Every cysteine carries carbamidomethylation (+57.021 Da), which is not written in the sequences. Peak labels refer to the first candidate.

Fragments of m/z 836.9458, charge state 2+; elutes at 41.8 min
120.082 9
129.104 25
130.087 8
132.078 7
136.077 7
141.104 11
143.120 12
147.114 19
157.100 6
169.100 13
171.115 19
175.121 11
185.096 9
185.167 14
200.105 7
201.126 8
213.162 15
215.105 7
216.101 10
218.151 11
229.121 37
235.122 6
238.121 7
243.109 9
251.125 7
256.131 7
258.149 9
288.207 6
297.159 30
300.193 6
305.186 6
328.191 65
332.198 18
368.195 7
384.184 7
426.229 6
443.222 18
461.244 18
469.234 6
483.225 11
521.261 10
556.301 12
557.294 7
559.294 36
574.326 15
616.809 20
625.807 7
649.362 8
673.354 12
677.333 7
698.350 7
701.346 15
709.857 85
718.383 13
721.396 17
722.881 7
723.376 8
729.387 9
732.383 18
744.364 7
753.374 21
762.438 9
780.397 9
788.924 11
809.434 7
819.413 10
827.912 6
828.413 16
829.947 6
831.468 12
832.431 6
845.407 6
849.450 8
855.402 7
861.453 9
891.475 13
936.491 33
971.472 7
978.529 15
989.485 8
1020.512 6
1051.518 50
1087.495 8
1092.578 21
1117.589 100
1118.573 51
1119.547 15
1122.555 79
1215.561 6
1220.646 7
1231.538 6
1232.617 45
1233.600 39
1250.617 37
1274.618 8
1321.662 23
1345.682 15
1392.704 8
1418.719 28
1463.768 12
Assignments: 1117.589 (y10) | 328.191 (b3) | 1232.617 (y11) | 229.121 (b2) | 559.294 (y10^2) | 129.104 (y1-H2O) | 616.809 (y11^2) | 147.114 (y1) | 828.413 (parent-NH3^2) | 1345.682 (y12) | 891.475 (y8) | 556.301 (b5) | 673.354 (y12^2) | 218.151 (y2) | 521.261 (y5) | 762.438 (y7) | 780.397 (y14^2) | 649.362 (y6) | 130.087 (y1-NH3) | 723.376 (y13^2 13C) | 201.126 (a2) | 722.881 (y13^2) | 469.234 (PEEL internal) | 300.193 (a3) | 305.186 (y3) | 1215.561 (y11-NH3) | 1020.512 (y9)
Proposed peptide: IDVLDPEELKSESAK [99%]
Mods: none
Chemical formula: C72H121N17O28
Calculated mass: 1671.8567 Da
Bonds covered: 13 of 14
From protein: Protein PBDC1 (PBDC1, Q9BVG4)
Protein's organism: Homo sapiens

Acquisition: organism=Homo sapiens. Experimental condition: strain: HK-2; material: cells. Peptides were generated by digestion with trypsin. Instrument used: Q Exactive. Fragmentation used: HCD.